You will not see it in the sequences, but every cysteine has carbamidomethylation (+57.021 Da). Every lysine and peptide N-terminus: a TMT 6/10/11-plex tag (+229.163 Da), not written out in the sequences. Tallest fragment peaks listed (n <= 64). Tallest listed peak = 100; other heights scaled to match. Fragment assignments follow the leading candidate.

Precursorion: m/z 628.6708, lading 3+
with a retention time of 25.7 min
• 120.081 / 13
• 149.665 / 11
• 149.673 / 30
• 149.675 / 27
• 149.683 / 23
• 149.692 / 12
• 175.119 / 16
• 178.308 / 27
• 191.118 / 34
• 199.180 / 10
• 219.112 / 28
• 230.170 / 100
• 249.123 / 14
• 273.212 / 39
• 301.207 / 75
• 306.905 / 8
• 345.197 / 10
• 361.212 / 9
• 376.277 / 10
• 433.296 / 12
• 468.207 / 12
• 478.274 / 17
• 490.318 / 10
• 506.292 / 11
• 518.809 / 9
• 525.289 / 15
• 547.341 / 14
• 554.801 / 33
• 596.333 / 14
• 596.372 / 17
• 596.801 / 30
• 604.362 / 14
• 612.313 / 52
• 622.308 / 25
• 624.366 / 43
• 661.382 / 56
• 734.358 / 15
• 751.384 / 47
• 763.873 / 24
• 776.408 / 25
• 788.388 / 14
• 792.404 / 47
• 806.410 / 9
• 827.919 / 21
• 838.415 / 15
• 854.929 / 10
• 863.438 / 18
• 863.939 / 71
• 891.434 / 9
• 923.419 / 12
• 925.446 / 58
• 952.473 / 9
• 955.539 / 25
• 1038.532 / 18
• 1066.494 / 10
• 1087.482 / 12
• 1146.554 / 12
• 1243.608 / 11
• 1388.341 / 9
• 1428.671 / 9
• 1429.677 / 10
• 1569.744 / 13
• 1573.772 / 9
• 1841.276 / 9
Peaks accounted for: 376.277 [y1 +K], 433.296 [y2 +G], 490.318 [y3 +G], 547.341 [y4 +G], 604.362 [y5 +G], 661.382 [y6 +G], 776.408 [y7 +D], 891.434 [y8 +D], 1146.554 [y11 +PTG], 1243.608 [y12 +P], 622.308 [y12++], 792.404 [y15++ +PSR], 301.207 [b1 +A], 554.801 [b9++], 612.313 [b10++ +D], 624.366 [b4-NH3], 361.212 [b5-NH3++], 273.212 [a1], 468.207 [internal PPTGD], 230.170 [cleaved tag]
Possible peptides:
#1 APSRPPTGDDGGGGGK | 0.99
Modifications: only the fixed ones
Elemental formula: C73[13C]8H132N22[15N]2O27
Monoisotopic mass: 1882.9903 Da
Mass error: +0.2 ppm
Share of listed intensity explained: 42%
Bonds covered: 11 of 15
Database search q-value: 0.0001
Organism: Mus musculus
Order not shown by the fragments: P2-R4, P6-G8

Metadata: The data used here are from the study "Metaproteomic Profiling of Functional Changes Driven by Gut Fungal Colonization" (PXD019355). The sample originates from Mus musculus. Gnotobiotic mice were colonized with a bacterial consortium, a fungal consortium, both, or kept germ-free to study how gut fungi change the host proteome. Jejunal tissue was analysed with TMT 6-plex labelling, with several samples mixed in each run. The sample: material: jejunal tissue. Enzymatic digestion was performed using trypsin. Mass spectrometer Orbitrap Fusion Lumos, fragmentation HCD.